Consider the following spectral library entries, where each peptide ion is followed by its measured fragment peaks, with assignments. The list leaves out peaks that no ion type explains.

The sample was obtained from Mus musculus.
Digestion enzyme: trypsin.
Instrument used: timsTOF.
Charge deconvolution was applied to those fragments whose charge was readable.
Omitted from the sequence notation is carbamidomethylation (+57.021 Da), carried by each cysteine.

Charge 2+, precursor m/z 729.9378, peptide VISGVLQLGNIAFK
120.081 (26) imm. F
129.102 (18) y1-18
147.113 (15) y1
185.165 (100) a2
213.160 (42) b2
244.129 (34) internal SGV
294.181 (17) y2
329.217 (9) a4
339.201 (13) b4-18
357.213 (29) b4
365.218 (16) y3
428.289 (11) a5
456.282 (12) b5
649.367 (40) y6
762.451 (32) y7
873.485 (18) y8-17
890.510 (17) y8
1003.592 (43) y9
1246.713 (49) y12
Match confidence: 99%

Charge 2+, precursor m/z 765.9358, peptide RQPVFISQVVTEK
120.081 (66) imm. F
129.102 (89) y1-18
130.086 (26) y1-17
147.113 (68) y1
216.098 (23) internal SQ
258.145 (31) y2-18
276.155 (23) y2
327.202 (34) internal QVV
377.203 (85) y3
476.273 (30) y4
628.363 (29) b5
741.440 (31) b6
828.474 (22) b7
938.520 (23) b8-18
956.530 (59) b8
1027.604 (23) a9
1055.601 (100) b9
1154.667 (68) b10
1255.720 (22) b11
Match confidence: 99%

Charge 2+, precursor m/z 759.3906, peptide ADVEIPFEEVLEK
120.081 (15) imm. F
129.102 (7) y1-18
187.071 (7) b2
201.123 (9) internal VE-28
215.139 (10) internal EI-28
217.134 (4) internal PF-28
229.118 (31) internal VE
243.133 (4) internal EI
245.129 (4) internal PF
258.144 (9) a3
286.139 (31) b3
342.203 (6) internal VEI
344.145 (8) internal DVE
374.171 (7) internal PFE
387.188 (10) a4
389.238 (5) y3
415.182 (45) b4
488.306 (4) y4
500.272 (4) a5
503.214 (17) internal PFEE
528.266 (6) b5
602.281 (18) internal PFEEV
715.365 (12) y12-17^2
893.458 (4) y7
990.514 (100) y8
1103.601 (9) y9
Match confidence: 99%